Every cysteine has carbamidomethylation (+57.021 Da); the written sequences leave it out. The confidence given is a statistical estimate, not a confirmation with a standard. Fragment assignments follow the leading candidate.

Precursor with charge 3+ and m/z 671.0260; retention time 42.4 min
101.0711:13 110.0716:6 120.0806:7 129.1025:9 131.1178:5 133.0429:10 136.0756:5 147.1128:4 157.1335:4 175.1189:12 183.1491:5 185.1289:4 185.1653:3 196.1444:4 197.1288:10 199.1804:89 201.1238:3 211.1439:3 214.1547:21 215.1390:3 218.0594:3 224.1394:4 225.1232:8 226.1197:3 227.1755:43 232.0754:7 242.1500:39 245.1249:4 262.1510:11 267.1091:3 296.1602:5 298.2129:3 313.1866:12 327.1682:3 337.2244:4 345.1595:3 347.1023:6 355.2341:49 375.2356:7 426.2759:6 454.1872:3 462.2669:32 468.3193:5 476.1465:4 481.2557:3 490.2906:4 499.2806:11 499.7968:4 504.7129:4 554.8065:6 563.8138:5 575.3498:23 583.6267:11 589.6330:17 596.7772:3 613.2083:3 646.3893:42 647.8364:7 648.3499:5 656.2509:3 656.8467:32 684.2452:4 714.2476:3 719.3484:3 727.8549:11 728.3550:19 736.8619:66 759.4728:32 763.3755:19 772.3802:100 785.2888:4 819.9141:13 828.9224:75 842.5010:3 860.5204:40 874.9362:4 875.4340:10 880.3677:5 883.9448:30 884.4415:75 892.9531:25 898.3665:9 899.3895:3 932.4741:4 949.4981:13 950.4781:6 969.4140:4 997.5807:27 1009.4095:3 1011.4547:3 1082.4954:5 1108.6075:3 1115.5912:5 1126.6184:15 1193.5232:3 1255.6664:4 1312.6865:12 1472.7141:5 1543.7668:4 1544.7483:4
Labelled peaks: 101.0711 immonium Q, 110.0716 immonium H, 133.0429 immonium C(cam), 157.1335 int. LA-CO, 175.1189 y1, 185.1289 int. LA, 197.1288 int. TL-H2O, 199.1804 a2, 201.1238 int. LS, 214.1547 int. LQ-CO, 215.1390 int. TL, 218.0594 int. CG, 227.1755 b2, 232.0754 int. AC, 242.1500 int. LQ, 245.1249 y2-NH3, 262.1510 y2, 267.1091 int. EH, 298.2129 int. LAL, 313.1866 int. QLA, 337.2244 b3-H2O, 345.1595 int. LAC, 347.1023 int. CGE, 355.2341 b3, 375.2356 y3, 462.2669 y4, 468.3193 b4, 476.1465 int. CGEE, 490.2906 y9-H2O(2+), 554.8065 y10-H2O(2+), 563.8138 y10(2+), 575.3498 y5, 646.3893 y6, 647.8364 y12-H2O(2+), 656.8467 y12(2+), 727.8549 y13-H2O(2+), 728.3550 y13-NH3(2+), 736.8619 y13(2+), 759.4728 y7, 763.3755 y14-H2O(2+), 772.3802 y14(2+), 819.9141 y15-H2O(2+), 828.9224 y15(2+), 860.5204 y8, 883.9448 y16-H2O(2+), 884.4415 y16-NH3(2+), 892.9531 y16(2+), 949.4981 y17(2+), 997.5807 y9, 1108.6075 y10-H2O, 1126.6184 y10, 1255.6664 y11, 1312.6865 y12, 1472.7141 y13, 1543.7668 y14
Potential peptides:
* ILQLACGEEHTLALSISR 99%
PTMs: only the fixed ones
Molecular formula: C86H147N25O28S
Backbone bonds with an ion: 17 of 17
Stretches of unproven order: none

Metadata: Conditions of this sample: run type: standard. Fragmentation | HCD. Sample: chemically synthesised peptides.